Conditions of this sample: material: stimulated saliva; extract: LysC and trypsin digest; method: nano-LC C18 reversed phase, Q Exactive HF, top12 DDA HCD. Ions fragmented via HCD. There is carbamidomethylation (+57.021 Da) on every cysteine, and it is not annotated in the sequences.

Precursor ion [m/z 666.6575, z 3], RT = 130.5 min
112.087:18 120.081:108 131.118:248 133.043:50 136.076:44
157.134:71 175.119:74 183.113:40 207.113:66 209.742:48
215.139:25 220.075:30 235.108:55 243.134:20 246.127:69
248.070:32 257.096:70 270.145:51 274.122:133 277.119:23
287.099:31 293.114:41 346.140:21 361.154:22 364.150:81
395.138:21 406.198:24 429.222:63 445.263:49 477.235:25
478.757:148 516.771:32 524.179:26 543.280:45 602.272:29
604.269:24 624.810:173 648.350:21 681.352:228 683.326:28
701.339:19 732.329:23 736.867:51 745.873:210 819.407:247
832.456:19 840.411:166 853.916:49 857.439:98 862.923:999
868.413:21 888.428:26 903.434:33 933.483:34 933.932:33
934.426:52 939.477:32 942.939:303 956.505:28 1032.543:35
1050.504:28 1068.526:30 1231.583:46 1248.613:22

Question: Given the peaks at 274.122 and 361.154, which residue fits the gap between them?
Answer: Between the peaks lies a gap of 87.032, matching serine (S), for which the residue mass is 87.032.

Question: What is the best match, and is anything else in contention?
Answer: LCSFEIYEVPWENRR (0.99)

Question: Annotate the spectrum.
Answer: y1 (175.119); y3 (445.263); y6 (857.439); y6++ (429.222); y7 (956.505); y7++ (478.757); y8++ (543.280); y9 (1248.613); y9++ (624.810); y10++ (681.352); y11++ (745.873); y12++ (819.407); y13++ (862.923); y14++ (942.939); b2 (274.122); b3 (361.154); y6-NH3 (840.411); y7-NH3 (939.477); y8-NH3 (1068.526); y9-NH3 (1231.583); y11-H2O++ (736.867); y13-H2O++ (853.916); y14-H2O++ (933.932); y14-NH3++ (934.426); a2 (246.127); int. SF-CO (207.113); int. EI-CO (215.139); int. CS-CO (220.075); int. SF (235.108); int. EI (243.134); int. CS (248.070); int. FE (277.119); int. YE (293.114); int. SFE-H2O (346.140); int. SFE (364.150); int. CSF (395.138); int. EIY (406.198); int. SFEI (477.235); int. CSFE (524.179); int. PWENR (683.326); Imm-R-NH3 (112.087); Imm-F (120.081); Imm-C(cam) (133.043); Imm-Y (136.076)

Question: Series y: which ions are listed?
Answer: y1, y3, y6, y7, y8, y9, y10, y11, y12, y13 and y14.

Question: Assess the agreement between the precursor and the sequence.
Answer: The m/z should be 666.6561 in theory, so the error is +2.1 ppm.

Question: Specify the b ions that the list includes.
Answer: b2 and b3.

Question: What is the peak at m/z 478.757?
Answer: The annotation at m/z 478.757 is y7++, which stands for the last 7 residues (VPWENRR), charge 2+.